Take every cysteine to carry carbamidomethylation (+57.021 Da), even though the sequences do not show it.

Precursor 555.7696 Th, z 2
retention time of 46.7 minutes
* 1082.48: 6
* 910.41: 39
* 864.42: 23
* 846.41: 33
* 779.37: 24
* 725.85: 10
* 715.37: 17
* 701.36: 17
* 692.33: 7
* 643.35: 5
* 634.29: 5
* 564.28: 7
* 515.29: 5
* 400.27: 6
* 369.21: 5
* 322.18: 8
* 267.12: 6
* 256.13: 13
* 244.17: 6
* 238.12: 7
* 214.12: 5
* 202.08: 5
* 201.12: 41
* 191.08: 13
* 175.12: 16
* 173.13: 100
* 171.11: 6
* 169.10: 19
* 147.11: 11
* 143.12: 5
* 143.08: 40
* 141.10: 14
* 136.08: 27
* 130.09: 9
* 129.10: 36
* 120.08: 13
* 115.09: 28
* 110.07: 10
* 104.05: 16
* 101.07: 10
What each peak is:
101.07 Imm-Q
104.05 Imm-M
173.13 a2
175.12 y1
201.12 b2
564.28 y4
692.33 y5
715.37 y6-CH4SO
779.37 y6
846.41 y7-CH4SO
910.41 y7
Candidates, best first:
1) TVMSQLM[+15.9949]ER 0.99
Cleavages seen: 5 of 8 | Order taken from the database: T1-V2, L6-E8
Likely also present: GSASNSIWYGEDRPK/3 at m/z 556.27, with y1 147.11, y2 244.17, y3 400.27, y4 515.29, y6 701.36, y7 864.42

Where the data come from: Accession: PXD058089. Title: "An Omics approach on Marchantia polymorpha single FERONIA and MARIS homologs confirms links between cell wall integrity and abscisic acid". Sample organism: Marchantia polymorpha. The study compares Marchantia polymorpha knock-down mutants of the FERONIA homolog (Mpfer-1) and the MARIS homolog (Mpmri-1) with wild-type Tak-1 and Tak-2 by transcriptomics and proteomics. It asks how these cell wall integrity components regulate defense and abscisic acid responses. Experimental condition: run type: fraction series; material: thallus with rhizoids; pooled conditions: Tak-1, Tak-2, Mpfer-1, Mpmri-1; extract: strong cation exchange fractionation; fraction: SCX fraction 8. Protein cleavage by trypsin. Instrument: Q Exactive Plus, HCD.